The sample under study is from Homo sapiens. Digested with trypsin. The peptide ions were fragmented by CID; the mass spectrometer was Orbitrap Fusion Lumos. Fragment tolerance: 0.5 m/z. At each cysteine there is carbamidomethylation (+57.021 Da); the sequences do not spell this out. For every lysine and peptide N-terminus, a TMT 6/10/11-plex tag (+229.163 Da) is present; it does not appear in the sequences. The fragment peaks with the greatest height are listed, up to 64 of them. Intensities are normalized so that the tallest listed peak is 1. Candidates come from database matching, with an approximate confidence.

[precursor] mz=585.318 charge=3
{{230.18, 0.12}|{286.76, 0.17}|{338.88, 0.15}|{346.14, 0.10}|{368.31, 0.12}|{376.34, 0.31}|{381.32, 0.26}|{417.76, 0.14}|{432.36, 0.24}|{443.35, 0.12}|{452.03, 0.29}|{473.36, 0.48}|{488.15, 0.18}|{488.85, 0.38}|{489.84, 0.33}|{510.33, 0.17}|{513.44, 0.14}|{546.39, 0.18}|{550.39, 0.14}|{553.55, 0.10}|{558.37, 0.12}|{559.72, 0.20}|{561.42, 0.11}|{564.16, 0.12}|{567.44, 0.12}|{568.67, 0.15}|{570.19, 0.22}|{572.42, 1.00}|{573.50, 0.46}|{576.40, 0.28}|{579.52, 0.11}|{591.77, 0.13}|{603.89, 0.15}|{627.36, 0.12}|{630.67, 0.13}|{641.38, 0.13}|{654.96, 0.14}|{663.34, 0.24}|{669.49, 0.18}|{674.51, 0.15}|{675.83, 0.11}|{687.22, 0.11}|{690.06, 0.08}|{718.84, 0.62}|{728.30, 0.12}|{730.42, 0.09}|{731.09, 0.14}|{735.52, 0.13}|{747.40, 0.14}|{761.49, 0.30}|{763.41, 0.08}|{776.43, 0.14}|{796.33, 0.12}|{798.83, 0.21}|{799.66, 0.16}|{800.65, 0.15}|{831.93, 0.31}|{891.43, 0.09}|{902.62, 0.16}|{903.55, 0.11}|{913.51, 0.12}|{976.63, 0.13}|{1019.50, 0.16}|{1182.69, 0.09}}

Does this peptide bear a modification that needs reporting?
Yes - oxidation on M3.

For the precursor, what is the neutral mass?
Applying (m/z − 1.00728) × 3 yields 1752.932 Da.

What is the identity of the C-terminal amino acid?
That is lysine (K).

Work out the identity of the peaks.
y3 572.42, y3 isotope 573.50, y1 376.34, y5²⁺ 432.36, y3²⁺ 286.76, b7²⁺ 510.33, b7 1019.50, b4 674.51, b5²⁺ 417.76, b8²⁺ 591.77, y4 735.52, y4²⁺ 368.31, b3 561.42, parent-H2O³⁺ 579.52, b8 1182.69, b6 891.43, b10²⁺ 690.06

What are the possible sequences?
1) SPM(ox)LCGQYPVK (99%)

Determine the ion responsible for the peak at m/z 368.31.
The ion y4²⁺ gives the peak at m/z 368.31; it corresponds to the last 4 residues (YPVK), charge 2+.

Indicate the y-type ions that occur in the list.
y1, y3, y4 and y5.

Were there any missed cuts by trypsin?
No missed sites.

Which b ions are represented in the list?
b3, b4, b5, b6, b7, b8 and b10.